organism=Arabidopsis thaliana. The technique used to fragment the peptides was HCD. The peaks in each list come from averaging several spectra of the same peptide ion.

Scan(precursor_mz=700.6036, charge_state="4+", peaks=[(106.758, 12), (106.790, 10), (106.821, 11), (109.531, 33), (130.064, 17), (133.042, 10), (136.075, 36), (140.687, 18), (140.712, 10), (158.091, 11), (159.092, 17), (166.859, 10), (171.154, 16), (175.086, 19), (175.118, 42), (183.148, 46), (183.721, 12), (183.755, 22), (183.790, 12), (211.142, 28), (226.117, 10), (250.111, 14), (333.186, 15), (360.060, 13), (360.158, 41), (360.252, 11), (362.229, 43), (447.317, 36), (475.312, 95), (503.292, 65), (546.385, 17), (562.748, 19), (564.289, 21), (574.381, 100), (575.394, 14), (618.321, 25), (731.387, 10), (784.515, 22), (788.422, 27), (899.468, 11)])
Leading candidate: [+304.2054]-GLVPLVGSYDESW[+15.9949]C[+57.0215]QGLDGLASR
ID confidence: fairly confident
Modified residues: an iTRAQ 8-plex tag on the N-terminus, oxidation on W13 and carbamidomethylation on C14
Elemental formula: C115[13C]7H191N32[15N]O40S
Theoretical neutral mass: 2798.3852 Da
Intensity explained: 67%
Protein: Fructose-bisphosphate aldolase 1, chloroplastic (FBA1, Q9SJU4)
Protein positions: 151-173
Protein's organism: Arabidopsis thaliana
Order taken from the database: P4-L5, V6-Q15, G19-L20, A21-S22
Identified fragments:
574.381,b3
475.312,b2
503.292,y5
183.148,internal PL-CO
362.229,b1
175.118,y1
447.317,a2
136.075,imm Y
211.142,internal PL
788.422,y8
618.321,y6
784.515,b5
546.385,a3
159.092,imm W
333.186,y3
575.394,b3+i
899.468,y9-NH3
158.091,y1-NH3
731.387,y7
133.042,imm C(cam)